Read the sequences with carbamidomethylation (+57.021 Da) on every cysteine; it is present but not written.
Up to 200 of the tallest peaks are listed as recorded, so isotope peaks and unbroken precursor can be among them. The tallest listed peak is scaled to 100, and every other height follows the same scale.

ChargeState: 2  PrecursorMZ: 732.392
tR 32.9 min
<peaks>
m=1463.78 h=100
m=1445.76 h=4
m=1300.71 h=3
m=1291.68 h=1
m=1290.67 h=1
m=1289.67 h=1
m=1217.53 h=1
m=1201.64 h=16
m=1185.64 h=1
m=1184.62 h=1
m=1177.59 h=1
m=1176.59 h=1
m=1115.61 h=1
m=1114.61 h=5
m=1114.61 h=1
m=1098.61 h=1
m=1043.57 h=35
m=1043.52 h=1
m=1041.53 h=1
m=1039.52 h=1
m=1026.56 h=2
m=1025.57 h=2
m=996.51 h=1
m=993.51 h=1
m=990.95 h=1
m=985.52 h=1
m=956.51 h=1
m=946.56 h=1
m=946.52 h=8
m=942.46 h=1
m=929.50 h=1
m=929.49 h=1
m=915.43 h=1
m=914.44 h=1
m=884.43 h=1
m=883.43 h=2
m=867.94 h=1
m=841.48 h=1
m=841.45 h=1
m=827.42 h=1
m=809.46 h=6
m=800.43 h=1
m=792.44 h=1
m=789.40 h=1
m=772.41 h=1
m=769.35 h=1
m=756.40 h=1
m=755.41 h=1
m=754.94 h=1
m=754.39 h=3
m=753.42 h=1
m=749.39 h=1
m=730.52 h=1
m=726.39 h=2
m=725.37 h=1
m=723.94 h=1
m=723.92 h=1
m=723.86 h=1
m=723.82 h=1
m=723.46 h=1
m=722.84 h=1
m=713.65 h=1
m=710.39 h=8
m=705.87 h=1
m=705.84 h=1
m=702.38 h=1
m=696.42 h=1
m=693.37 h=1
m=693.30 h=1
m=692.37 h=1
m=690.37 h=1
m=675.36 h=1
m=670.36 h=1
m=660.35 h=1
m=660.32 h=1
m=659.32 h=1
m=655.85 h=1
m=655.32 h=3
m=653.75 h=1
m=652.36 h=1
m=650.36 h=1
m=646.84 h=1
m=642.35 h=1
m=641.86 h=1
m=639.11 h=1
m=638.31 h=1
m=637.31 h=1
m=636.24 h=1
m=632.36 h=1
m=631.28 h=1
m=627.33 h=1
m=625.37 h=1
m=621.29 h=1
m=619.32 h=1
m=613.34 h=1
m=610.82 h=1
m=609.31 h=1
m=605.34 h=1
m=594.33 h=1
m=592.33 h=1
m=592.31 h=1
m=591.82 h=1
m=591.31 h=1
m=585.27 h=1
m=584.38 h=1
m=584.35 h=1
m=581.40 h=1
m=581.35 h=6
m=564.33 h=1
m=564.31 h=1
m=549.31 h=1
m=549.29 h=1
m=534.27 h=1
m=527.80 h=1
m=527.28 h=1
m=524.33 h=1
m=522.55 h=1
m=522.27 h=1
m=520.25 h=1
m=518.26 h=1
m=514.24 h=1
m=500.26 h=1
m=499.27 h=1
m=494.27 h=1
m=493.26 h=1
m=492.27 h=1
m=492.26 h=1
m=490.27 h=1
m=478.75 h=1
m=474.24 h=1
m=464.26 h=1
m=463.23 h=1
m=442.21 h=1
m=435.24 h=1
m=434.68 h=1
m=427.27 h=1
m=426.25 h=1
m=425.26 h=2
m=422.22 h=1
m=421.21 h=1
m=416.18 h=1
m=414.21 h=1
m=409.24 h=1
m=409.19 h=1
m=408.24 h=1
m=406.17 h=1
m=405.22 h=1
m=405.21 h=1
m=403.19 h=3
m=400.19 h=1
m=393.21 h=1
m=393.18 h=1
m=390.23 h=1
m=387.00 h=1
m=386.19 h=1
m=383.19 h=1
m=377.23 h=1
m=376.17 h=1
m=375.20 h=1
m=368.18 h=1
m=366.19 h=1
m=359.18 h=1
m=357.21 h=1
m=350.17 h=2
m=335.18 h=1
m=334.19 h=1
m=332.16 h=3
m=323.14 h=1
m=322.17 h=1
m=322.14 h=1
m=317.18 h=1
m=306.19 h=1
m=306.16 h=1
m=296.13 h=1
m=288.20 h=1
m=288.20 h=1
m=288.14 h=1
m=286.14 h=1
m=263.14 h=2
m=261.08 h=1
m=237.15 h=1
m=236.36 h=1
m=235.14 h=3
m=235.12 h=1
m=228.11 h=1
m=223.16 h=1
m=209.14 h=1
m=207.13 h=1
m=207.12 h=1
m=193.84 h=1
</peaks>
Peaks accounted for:
m/z 235.12: int. PH
m/z 235.14: a2
m/z 263.14: b2
m/z 286.14: int. VEG
m/z 288.20: y2
m/z 306.16: int. APH
m/z 322.17: a3
m/z 332.16: b3-H2O
m/z 334.19: int. PHV
m/z 350.17: b3
m/z 403.19: b4-H2O
m/z 405.22: int. APHV
m/z 408.24: y3-NH3
m/z 421.21: b4
m/z 425.26: y3
m/z 463.23: int. PHVE
m/z 490.27: a5
m/z 518.26: b5
m/z 520.25: int. PHVEG
m/z 524.33: y4
m/z 549.29: y10-NH3++
m/z 581.35: y5
m/z 619.32: int. PHVEGV
m/z 637.31: b6-H2O
m/z 638.31: b6-H2O 13C
m/z 641.86: y12-H2O++
m/z 642.35: y12-NH3++
m/z 655.32: b6
m/z 693.37: y6-NH3
m/z 710.39: y6
m/z 726.39: a7
m/z 754.39: b7
m/z 792.44: y7-NH3
m/z 809.46: y7
m/z 883.43: b8
m/z 884.43: b8 13C
m/z 929.49: y8-NH3
m/z 946.52: y8
m/z 1025.57: y9-H2O
m/z 1026.56: y9-H2O 13C
m/z 1039.52: b10
m/z 1043.57: y9
m/z 1114.61: y10
m/z 1115.61: y10 13C
m/z 1184.62: y11-NH3
m/z 1185.64: y11-NH3 13C
m/z 1201.64: y11
m/z 1289.67: b12
m/z 1290.67: b12 13C
m/z 1291.68: b12 13C2
m/z 1300.71: y12
m/z 1463.78: precursor
Possible peptides:
1. YVSAPHVEGVHLR | 99%
Chemical formula: C66H102N20O18
Explained intensity: 88%
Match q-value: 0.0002
Observed mass: 1462.769 Da
Peptide ends: one end was not made by the enzyme

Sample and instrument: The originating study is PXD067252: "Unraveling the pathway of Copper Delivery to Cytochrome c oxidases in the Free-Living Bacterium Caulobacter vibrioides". In terms of species, the sample is from Caulobacter vibrioides NA1000. Experimental condition: strain: NA1000; material: whole cells. For digestion, trypsin was used. The peptides were measured on timsTOF Pro.